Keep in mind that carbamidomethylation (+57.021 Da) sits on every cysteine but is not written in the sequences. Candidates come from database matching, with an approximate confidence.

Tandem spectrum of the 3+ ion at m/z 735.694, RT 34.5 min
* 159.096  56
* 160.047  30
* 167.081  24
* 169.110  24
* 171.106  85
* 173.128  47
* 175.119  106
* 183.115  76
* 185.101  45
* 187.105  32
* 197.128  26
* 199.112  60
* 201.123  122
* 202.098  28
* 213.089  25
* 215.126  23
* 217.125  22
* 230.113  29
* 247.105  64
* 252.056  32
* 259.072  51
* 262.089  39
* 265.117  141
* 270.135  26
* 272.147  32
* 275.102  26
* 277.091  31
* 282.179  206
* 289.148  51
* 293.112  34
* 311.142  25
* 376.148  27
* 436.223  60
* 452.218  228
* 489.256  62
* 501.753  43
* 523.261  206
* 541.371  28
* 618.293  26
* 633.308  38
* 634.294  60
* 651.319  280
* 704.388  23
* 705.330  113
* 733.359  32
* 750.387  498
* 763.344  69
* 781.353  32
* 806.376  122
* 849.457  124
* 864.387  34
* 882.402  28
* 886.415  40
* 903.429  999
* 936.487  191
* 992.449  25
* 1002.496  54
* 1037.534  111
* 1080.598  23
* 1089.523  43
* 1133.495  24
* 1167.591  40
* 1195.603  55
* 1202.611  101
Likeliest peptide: EYTCKVTQGTTSVVQSFNR
Confidence: firm, 99%
Chemical formula: C93H149N27O33S; Calculated monoisotopic mass: 2204.0532 Da; Share of listed intensity explained: 39%; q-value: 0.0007
Matched peaks: y1 (175.119), a2 (265.117), b2-18 (275.102), b2 (293.112), b3-18 (376.148), y4 (523.261), y5-18 (633.308), y5-17 (634.294), y5 (651.319), y6-17 (733.359), y6 (750.387), b6-18 (763.344), b6 (781.353), y7 (849.457), b7-18 (864.387), b7 (882.402), y8 (936.487), b8-18 (992.449), y9 (1037.534), y11 (1195.603)

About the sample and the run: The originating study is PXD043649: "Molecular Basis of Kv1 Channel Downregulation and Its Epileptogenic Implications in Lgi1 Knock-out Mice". This one is from Mus musculus. Protease: trypsin. MS/MS acquired on Q Exactive.